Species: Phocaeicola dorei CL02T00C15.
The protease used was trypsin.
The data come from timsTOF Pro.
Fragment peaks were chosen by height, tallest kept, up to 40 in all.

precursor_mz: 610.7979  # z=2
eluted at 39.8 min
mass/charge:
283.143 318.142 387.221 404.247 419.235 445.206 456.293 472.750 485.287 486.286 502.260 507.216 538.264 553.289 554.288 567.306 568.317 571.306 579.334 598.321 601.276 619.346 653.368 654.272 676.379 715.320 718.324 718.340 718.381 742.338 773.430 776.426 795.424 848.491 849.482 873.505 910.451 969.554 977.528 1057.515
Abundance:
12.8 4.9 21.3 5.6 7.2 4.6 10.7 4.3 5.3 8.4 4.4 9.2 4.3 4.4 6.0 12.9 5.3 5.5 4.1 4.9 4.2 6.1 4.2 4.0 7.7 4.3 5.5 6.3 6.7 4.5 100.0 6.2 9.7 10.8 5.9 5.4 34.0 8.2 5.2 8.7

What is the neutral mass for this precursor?
By the relation M = (m/z − 1.00728) × 2, M is 1219.581 Da.

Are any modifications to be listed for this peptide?
Nope.

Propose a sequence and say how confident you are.
YFDDIYVASK [confident, 99%]

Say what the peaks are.
283.143 = a2 | 387.221 = y4-NH3 | 404.247 = y4 | 567.306 = y5 | 654.272 = b5 | 795.424 = y7 | 910.451 = y8 | 1057.515 = y9

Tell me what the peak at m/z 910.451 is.
The peak at m/z 910.451 is assigned to y8, which represents the last 8 residues (DDIYVASK), charge 1+.

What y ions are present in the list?
y4, y5, y7, y8 and y9.